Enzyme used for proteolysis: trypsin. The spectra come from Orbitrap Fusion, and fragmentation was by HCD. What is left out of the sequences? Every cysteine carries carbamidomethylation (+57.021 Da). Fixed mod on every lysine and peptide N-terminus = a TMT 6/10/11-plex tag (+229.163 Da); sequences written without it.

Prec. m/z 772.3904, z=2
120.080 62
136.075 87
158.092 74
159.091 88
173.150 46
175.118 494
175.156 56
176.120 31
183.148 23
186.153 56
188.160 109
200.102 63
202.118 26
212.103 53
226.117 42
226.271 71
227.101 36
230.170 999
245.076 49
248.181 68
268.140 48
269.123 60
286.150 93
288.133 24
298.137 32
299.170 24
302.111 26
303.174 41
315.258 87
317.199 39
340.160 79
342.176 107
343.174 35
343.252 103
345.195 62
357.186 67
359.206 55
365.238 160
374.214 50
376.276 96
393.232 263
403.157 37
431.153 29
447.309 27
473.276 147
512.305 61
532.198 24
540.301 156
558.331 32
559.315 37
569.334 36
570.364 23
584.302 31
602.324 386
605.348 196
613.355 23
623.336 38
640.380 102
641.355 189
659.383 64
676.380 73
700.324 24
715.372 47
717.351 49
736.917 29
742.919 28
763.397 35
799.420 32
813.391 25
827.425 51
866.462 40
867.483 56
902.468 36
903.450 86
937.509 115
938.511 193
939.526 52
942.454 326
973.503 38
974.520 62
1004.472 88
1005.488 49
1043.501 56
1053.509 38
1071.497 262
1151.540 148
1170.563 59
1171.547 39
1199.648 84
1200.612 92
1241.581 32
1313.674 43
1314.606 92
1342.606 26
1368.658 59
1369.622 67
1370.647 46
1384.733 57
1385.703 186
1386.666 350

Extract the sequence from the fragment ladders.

The neutral mass is 1542.766 Da for the 2+ precursor at m/z 772.3904.

From the C-terminus, the y series, with water plus one proton (19.018) as its origin:
y1 175.118: +156.100 = R
y2 303.174: +128.056 = Q
y3 374.214: +71.040 = A
y4 473.276: +99.062 = V
y5 602.324: +129.048 = E
y6 717.351: +115.027 = D
y8 1004.472: +287.121 = a gap (could be T + W, in either order)
y9 1151.540: +147.068 = F
MH+ exceeds the last y ion by 392.23, corresponding to Y with the terminal +229.16

Series: b; read from: N-terminus; start: a proton (1.007):
b1 393.232: +392.225 = Y with the terminal +229.16
b2 540.301: +147.069 = F
b3 641.355: +101.054 = T
b4 827.425: +186.070 = W
b5 942.454: +115.029 = D
b6 1071.497: +129.043 = E
b7 1170.563: +99.066 = V
What remains between the final b ion and the whole peptide (MH+, less water)? 355.20 = a gap (residues unknown)

Matched to YFTWDEVAQR, 1542.767 Da calc.

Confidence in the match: confident, 99%
Marked peaks:
230.170	intact tag
175.118	y1
602.324	y5
942.454	b5
393.232	b1
1071.497	b6
641.355	b3
365.238	a1
540.301	b2
1151.540	y9
473.276	y4
286.150	y2-NH3
159.091	imm. W
1004.472	y8
136.075	imm. Y
158.092	y1-NH3
357.186	y3-NH3
120.080	imm. F
512.305	a2
1170.563	b7
1043.501	a6
827.425	b4
374.214	y3
717.351	y6
303.174	y2
623.336	b3-H2O
403.157	int(TWD)
176.120	y1 M+1
431.153	int(WDE)
299.170	int(VAQ)
532.198	int(TWDE)
700.324	y6-NH3
613.355	a3